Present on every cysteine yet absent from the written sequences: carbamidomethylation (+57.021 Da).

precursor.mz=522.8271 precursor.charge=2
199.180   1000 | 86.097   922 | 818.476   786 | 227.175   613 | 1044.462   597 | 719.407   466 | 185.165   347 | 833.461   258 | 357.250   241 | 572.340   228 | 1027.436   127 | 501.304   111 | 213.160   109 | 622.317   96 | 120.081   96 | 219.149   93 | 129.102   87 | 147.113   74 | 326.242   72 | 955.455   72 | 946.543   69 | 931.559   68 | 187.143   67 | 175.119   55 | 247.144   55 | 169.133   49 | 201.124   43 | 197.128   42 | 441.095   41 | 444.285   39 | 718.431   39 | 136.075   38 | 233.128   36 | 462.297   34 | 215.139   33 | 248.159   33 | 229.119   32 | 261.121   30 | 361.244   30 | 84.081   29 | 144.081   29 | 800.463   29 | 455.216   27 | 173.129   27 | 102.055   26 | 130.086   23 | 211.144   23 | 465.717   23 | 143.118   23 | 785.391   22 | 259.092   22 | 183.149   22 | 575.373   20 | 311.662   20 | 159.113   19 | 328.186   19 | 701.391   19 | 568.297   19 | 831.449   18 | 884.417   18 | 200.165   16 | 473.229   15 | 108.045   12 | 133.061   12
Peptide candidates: {"IIVFAGSPIK": "99%"}
Modified residues: none
Intensity explained: 72%
Cleavages seen: 8 of 9
Measured neutral mass: 1043.640 Da
Order taken from the database: P8-I9
Annotated peaks: [(147.11, "y1"), (357.25, "y3"), (444.29, "y4"), (501.30, "y5"), (572.34, "y6"), (719.41, "y7"), (818.48, "y8"), (931.56, "y9"), (227.18, "b2"), (326.24, "b3"), (129.10, "y1-H2O"), (130.09, "y1-NH3"), (701.39, "y7-H2O"), (800.46, "y8-H2O"), (199.18, "a2"), (183.15, "int(PI-CO)"), (185.17, "int(IV-CO)"), (211.14, "int(PI)"), (213.16, "int(IV)"), (219.15, "int(VF-CO)"), (247.14, "int(VF)"), (84.08, "immonium K-NH3"), (86.10, "immonium L/I"), (120.08, "immonium F")]

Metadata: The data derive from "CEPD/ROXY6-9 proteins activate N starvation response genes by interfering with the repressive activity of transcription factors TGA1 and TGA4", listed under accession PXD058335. The sample material stems from Arabidopsis thaliana. Conditions of this sample: strain: Col-0; material: root; treatment: biotin 150 µM, 1 h; extract: streptavidin pull-down of biotinylated proteins. Digestion of the proteins employed trypsin. The mass spectrometer was Q Exactive HF. Note that fragments of known charge are reported as if singly charged.